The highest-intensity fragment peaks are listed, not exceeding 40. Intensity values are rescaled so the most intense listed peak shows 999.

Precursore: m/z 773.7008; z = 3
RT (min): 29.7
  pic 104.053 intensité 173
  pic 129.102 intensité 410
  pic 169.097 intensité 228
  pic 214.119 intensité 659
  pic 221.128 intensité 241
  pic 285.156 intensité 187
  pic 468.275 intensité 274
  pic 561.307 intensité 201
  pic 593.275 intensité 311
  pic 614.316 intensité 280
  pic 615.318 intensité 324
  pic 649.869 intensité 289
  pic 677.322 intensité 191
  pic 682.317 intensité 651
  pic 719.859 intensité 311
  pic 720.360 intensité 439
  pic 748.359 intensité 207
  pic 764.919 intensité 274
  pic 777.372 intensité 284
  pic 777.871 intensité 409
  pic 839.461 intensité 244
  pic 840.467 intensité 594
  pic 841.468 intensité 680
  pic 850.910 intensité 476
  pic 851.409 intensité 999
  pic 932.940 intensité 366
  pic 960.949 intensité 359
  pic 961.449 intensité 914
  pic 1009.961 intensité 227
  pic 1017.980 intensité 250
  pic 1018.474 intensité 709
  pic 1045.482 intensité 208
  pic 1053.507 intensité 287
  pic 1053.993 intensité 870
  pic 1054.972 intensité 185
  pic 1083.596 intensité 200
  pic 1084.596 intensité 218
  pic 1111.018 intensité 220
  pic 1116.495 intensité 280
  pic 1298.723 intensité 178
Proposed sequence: VNANGYFDAMDADARYELRK, 0.90
Calculated monoisotopic mass: 2318.0750 Da
Mass error: +2.4 ppm
Matched intensity: 30%
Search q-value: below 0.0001
Organism: Akkermansia muciniphila
Precursor neutral mass: 2318.081 Da
Ion assignments:
  pic 104.053 intensité 173 [M immonium]
  pic 129.102 intensité 410 [y1-H2O]
  pic 169.097 intensité 228 [?]
  pic 214.119 intensité 659 [b2]
  pic 221.128 intensité 241 [?]
  pic 285.156 intensité 187 [b3]
  pic 468.275 intensité 274 [y7 2+]
  pic 561.307 intensité 201 [y9 2+]
  pic 593.275 intensité 311 [?]
  pic 614.316 intensité 280 [?]
  pic 615.318 intensité 324 [?]
  pic 649.869 intensité 289 [?]
  pic 677.322 intensité 191 [?]
  pic 682.317 intensité 651 [?]
  pic 719.859 intensité 311 [y12 2+]
  pic 720.360 intensité 439 [y12 2+ iso1]
  pic 748.359 intensité 207 [?]
  pic 764.919 intensité 274 [?]
  pic 777.372 intensité 284 [y13 2+]
  pic 777.871 intensité 409 [y13 2+ iso1]
  pic 839.461 intensité 244 [?]
  pic 840.467 intensité 594 [?]
  pic 841.468 intensité 680 [?]
  pic 850.910 intensité 476 [y14 2+]
  pic 851.409 intensité 999 [?]
  pic 932.940 intensité 366 [?]
  pic 960.949 intensité 359 [y16 2+]
  pic 961.449 intensité 914 [?]
  pic 1009.961 intensité 227 [?]
  pic 1017.980 intensité 250 [y17 2+]
  pic 1018.474 intensité 709 [?]
  pic 1045.482 intensité 208 [?]
  pic 1053.507 intensité 287 [?]
  pic 1053.993 intensité 870 [?]
  pic 1054.972 intensité 185 [?]
  pic 1083.596 intensité 200 [?]
  pic 1084.596 intensité 218 [?]
  pic 1111.018 intensité 220 [?]
  pic 1116.495 intensité 280 [?]
  pic 1298.723 intensité 178 [?]

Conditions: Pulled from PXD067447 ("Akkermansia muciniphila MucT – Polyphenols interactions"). The sample was sourced from Akkermansia muciniphila ATCC BAA-835. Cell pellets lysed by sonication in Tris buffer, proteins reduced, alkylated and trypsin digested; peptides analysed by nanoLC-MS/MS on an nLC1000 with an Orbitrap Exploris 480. Recorded for this sample: strain: MucT (ATCC BAA-835); material: cells; medium: basal medium; treatment: vehicle control; time: 12 h. The digestion used trypsin. Instrument: Orbitrap Exploris 480 (fragmentation by HCD).